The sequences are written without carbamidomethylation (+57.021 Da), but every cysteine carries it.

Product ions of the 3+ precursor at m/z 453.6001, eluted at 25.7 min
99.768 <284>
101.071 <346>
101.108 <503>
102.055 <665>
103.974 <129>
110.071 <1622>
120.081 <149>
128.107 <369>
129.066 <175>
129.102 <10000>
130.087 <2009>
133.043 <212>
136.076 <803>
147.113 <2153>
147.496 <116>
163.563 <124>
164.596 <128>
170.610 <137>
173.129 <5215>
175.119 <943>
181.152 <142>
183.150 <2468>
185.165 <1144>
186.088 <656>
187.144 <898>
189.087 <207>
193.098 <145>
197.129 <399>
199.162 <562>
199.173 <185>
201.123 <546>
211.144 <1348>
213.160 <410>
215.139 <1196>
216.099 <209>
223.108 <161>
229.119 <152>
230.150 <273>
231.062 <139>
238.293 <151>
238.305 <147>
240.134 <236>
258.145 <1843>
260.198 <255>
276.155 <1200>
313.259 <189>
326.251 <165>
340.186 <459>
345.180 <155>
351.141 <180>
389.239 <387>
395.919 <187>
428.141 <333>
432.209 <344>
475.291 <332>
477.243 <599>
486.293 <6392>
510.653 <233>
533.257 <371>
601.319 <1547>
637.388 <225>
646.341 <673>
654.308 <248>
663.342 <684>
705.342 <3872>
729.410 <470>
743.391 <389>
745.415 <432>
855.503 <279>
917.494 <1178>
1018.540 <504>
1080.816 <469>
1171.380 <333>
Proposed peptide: KVLTSTKDPLEK (prob. 99%)
Mods: none
Explained intensity: 50%
Protein match: Calcyphosine/tpp, putative (C4Q2F2)
Protein positions: 17-28
Residues the ladder does not order: K1-L3, S5-T6
Interpreted peaks:
| m/z | ion |
|---|---|
| 147.113 | y1 |
| 276.155 | y2 |
| 389.239 | y3 |
| 486.293 | y4 |
| 601.319 | y5 |
| 729.410 | y6 |
| 917.494 | y8 |
| 1018.540 | y9 |
| 340.186 | y9^3 |
| 129.102 | y1-H2O |
| 130.087 | y1-NH3 |
| 258.145 | y2-H2O |
| 211.144 | b2-NH3 |
| 101.108 | a1 |
| 313.259 | a3 |
| 432.209 | int. STKD |
| 102.055 | imm. E |

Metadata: organism=Schistosoma mansoni. The sample: material: esophageal fragment; time: adult, 45 days after mouse infection. Digestion enzyme: trypsin.